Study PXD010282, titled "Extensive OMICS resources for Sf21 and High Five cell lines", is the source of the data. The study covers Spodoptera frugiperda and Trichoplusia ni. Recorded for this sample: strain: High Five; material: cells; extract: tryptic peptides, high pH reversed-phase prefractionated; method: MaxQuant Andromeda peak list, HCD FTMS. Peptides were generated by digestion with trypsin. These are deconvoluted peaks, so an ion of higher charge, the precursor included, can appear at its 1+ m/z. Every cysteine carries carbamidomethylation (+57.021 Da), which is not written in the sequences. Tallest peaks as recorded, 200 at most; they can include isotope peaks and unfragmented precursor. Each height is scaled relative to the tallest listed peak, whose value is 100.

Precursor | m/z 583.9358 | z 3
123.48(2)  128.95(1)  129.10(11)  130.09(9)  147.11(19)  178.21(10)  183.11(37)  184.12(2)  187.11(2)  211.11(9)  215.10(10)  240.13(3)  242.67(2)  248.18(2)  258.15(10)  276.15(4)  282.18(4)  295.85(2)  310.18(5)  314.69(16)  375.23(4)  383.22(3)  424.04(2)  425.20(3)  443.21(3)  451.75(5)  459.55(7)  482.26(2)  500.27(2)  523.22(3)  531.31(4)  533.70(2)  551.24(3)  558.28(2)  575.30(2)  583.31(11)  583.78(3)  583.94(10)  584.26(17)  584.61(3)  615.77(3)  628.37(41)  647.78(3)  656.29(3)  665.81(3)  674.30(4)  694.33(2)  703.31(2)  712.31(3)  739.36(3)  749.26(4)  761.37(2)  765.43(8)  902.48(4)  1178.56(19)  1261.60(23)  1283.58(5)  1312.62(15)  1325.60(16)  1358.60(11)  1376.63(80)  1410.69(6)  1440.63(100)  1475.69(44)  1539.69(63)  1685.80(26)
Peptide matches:
  [Gln->pyro-Glu]-QVVDM[Oxidation]M[Oxidation]EHHPGVVEK - confident, 99%
Chemical formula: C74H116N20O25S2
Error: -0.4 ppm
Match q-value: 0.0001
Protein: Serine protease K12H4.7 (LOC113496074, A0A7E5VRR0)
Position in protein: 237-251
Species: Trichoplusia ni
Observed mass: 1748.786 Da
Peak annotations: y1-H2O = 129.10; y1-NH3 = 130.09; y1 = 147.11; a2 = 183.11; a2 13C = 184.12; internal VD-CO = 187.11; b2 = 211.11; internal VD = 215.10; y2-H2O = 258.15; y2 = 276.15; a3 = 282.18; b3 = 310.18; y6^2+ = 314.69; y3 = 375.23; y7^2+ = 383.22; b4 = 425.20; y8^2+ = 451.75; internal PGVVE = 482.26; y5 = 531.31; y6 = 628.37; y12-NH3^2+ = 712.31; y7 = 765.43; y8 = 902.48; y10 = 1178.56; y11-CH4SO = 1261.60; y11 = 1325.60; y12-CH4SO = 1376.63; y12 = 1440.63; y13-CH4SO = 1475.69; y13 = 1539.69